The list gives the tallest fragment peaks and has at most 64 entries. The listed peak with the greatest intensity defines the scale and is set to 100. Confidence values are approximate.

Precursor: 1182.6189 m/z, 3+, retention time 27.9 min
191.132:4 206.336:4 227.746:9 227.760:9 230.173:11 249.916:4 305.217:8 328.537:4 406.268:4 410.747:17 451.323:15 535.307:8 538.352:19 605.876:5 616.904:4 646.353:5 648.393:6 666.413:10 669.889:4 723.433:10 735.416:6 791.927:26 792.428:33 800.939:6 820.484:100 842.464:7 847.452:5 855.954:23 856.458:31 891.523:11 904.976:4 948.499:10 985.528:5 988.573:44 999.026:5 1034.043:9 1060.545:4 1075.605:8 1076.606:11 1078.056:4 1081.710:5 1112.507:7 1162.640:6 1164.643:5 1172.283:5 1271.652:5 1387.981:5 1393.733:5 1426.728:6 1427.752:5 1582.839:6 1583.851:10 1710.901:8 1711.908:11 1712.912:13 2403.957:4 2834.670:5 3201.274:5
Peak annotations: tag ion = 305.22; b1 = 406.27; y5 2+ = 410.75; y1 = 451.32; b2 = 535.31; y2 = 538.35; b3 = 648.39; y3 = 666.41; b6 2+ = 669.89; y4 = 723.43; b8 2+ = 791.93; b8 2+ isotope = 792.43; y5 = 820.48; b9-H2O 2+ = 847.45; b9 2+ = 856.46; y6 = 891.52; b10 2+ = 904.98; b11 2+ = 948.50; y7 = 988.57; b12 2+ = 999.03; y8 = 1075.61; y8 isotope = 1076.61; b14 2+ = 1078.06; y9 = 1162.64; b8 = 1582.84; b8 isotope = 1583.85; b9 = 1711.91; b9 isotope = 1712.91
Rank 1: [TMTpro]-TEIK[TMTpro]EEEDQ[Deamidated]PSTSATQSSPAPGQSK[TMTpro] - 0.80; [TMTpro]-TEIK[TMTpro]EEEDQPSTSATQSSPAPGQSK[TMTpro] at M+1 - 0.10
Either deamidation, or the instrument picked a heavier isotope.

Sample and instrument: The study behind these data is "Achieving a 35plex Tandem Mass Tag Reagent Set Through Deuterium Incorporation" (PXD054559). The material is from Homo sapiens. enzyme=trypsin. Method used for fragmentation: HCD.